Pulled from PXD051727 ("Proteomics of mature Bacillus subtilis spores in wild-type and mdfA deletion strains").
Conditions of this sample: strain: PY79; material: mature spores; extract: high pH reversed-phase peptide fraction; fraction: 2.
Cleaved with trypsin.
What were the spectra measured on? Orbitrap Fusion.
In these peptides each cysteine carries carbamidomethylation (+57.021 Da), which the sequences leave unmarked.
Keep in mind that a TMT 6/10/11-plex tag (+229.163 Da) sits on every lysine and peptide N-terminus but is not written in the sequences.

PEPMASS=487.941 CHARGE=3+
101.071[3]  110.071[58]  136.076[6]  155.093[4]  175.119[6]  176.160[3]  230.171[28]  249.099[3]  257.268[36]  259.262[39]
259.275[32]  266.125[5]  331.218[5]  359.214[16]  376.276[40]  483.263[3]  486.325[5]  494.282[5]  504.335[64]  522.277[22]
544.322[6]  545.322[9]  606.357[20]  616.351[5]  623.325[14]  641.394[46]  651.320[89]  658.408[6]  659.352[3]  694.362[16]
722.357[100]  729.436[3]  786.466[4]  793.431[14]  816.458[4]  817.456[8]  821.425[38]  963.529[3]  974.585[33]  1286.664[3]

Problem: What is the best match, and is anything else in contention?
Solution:
  EYEAVHQK (99%)

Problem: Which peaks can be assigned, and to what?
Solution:
  101.071 immonium Q
  110.071 immonium H
  136.076 immonium Y
  230.171 tag ion
  266.125 internal-HQ
  331.218 a1
  359.214 b1
  376.276 y1
  486.325 y2-H2O
  494.282 a2
  504.335 y2
  522.277 b2
  623.325 a3
  641.394 y3
  651.320 b3
  694.362 a4
  722.357 b4
  793.431 a5
  821.425 b5